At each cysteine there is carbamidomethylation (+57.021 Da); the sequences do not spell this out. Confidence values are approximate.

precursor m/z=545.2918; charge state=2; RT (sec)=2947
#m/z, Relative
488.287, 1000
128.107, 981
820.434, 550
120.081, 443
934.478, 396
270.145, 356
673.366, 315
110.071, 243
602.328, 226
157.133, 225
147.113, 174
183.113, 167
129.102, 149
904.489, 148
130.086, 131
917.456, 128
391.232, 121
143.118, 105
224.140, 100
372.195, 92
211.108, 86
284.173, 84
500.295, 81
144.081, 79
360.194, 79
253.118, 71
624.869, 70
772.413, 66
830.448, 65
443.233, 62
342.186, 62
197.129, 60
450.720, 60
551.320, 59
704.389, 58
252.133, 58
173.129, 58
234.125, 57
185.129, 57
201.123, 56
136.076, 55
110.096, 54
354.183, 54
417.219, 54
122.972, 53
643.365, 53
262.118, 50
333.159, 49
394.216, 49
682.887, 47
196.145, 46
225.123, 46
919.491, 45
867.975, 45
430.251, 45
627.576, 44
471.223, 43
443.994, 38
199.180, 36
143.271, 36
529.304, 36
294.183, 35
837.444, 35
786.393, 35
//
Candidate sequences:
  (+42.01)-LNFANPPFK - confident
Mods: acetylation on the N-terminus
Molecular formula: C53H76N12O13
Theoretical neutral mass: 1088.5655 Da
Precursor mass error: +3.3 ppm
Matched intensity: 64%
Bond coverage: 8 of 8
Source protein: Dual specificity mitogen-activated protein kinase kinase 4 (MAP2K4, P45985)
Position in protein: 46-54
Taxon: Homo sapiens
Precursor neutral mass: 1088.569 Da
Residues the ladder does not order: none
Peak annotations:
147.113,y1
294.183,y2
391.232,y3
488.287,y4
602.328,y5
673.366,y6
820.434,y7
934.478,y8
270.145,b2
417.219,b3
129.102,y1-H2O
130.086,y1-NH3
917.456,y8-NH3
252.133,b2-H2O
253.118,b2-NH3
471.223,b4-NH3
128.107,a1
234.125,internal-NF-CO
262.118,internal-NF
333.159,internal-NFA
120.081,immonium F

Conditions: This sample is of Homo sapiens origin. The digesting enzyme was trypsin. Peptides were fragmented with HCD.